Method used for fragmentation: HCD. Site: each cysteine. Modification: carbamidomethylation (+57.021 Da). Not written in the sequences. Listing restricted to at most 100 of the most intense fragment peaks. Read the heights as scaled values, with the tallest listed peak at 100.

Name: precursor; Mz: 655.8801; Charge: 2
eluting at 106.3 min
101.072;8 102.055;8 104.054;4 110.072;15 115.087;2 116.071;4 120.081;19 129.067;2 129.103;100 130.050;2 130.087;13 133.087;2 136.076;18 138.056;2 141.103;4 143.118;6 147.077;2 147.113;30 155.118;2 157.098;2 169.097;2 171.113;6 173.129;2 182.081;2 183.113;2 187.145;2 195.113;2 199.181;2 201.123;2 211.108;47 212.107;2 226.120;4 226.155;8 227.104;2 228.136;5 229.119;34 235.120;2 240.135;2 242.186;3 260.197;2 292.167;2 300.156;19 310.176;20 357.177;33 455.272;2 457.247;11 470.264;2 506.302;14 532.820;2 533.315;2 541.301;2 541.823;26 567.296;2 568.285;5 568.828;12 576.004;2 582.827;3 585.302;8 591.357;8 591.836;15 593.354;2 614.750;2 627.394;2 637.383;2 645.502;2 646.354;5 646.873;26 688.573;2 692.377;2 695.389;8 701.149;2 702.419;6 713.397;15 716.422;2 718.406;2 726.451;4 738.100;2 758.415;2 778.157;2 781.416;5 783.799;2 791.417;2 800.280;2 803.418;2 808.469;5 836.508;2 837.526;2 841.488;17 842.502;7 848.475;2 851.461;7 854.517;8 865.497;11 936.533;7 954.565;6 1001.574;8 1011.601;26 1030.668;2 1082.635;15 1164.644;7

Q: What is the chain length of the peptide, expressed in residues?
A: 11 residues long.

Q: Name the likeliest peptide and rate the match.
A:
  [Acetyl]-SVAGLKKQFYK (confidence 99%)

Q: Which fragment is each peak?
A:
147.11	y1
310.18	y2
457.25	y3
585.30	y4
713.40	y5
841.49	y6
1011.60	y8
506.30	y8^2
1082.64	y9
541.82	y9^2
591.36	y10^2
130.05	b1
229.12	b2
300.16	b3
357.18	b4
470.26	b5
726.45	b7
854.52	b8
1001.57	b9
1164.64	b10
582.83	b10^2
129.10	y1-18
130.09	y1-17
292.17	y2-18
567.30	y4-18
568.29	y4-17
533.32	y9-17^2
211.11	b2-18
836.51	b8-18
102.06	a1
201.12	a2
646.87	precursor-18^2
129.07	int AG
143.12	int VA-28
171.11	int VA
228.14	int VAG
242.19	int LK
101.07	immonium Q
120.08	immonium F
136.08	immonium Y

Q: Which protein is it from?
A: Endophilin-A2 (SH3GL1, Q99961), residues 2 to 12.

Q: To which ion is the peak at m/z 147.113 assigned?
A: The identity of the m/z 147.113 peak is y1: the last residue (K), charge 1+.

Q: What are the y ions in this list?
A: y1, y2, y3, y4, y5, y6, y8, y9 and y10.

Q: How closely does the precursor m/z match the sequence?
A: Expected m/z 655.8770; deviation +4.7 ppm.